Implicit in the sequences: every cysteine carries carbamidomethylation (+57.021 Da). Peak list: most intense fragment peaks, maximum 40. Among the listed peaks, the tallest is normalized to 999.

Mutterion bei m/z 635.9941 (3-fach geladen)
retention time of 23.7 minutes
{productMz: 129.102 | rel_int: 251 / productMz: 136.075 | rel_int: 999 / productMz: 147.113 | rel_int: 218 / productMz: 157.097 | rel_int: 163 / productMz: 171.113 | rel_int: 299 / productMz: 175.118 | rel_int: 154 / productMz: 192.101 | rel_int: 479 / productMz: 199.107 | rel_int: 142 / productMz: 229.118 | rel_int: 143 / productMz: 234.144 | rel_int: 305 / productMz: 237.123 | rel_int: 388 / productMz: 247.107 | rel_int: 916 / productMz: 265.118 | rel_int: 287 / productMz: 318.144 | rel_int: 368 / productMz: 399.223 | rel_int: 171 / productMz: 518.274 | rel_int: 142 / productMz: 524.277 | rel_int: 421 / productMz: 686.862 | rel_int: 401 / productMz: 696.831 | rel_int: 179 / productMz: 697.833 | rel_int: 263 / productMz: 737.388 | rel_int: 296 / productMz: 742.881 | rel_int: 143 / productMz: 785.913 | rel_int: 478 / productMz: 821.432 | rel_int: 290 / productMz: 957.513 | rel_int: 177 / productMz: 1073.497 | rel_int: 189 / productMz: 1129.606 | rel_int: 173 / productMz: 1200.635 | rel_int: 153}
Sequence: YTAPTTAATAHLTWSVSK [very high, 99%]
Elemental formula: C86H132N22O27; Monoisotopic mass: 1904.9632 Da; Mass error: -1.4 ppm; Bond coverage: 9 of 17; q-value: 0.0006; Stretches of unproven order: Y1-T2, T6-A7, T9-A10, H11-V16
Annotation: 136.075 [imm Y]; 247.107 [b2-H2O]; 785.913 [y15²⁺]; 524.277 [y15³⁺]; 686.862 [y13²⁺]; 237.123 [a2]; 318.144 [b3-H2O]; 234.144 [y2]; 171.113 [int(PT-CO)]; 737.388 [y14²⁺]; 821.432 [y16²⁺]; 265.118 [b2]; 129.102 [y1-H2O]; 147.113 [y1]; 957.513 [y8]; 1129.606 [y10]; 1200.635 [y11]; 199.107 [int(PT)]

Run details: The sample: material: biological traces on historical clothing; extract: SDS-PAGE single band, trypsin digest. The proteins had been digested by trypsin. Run on Orbitrap Astral.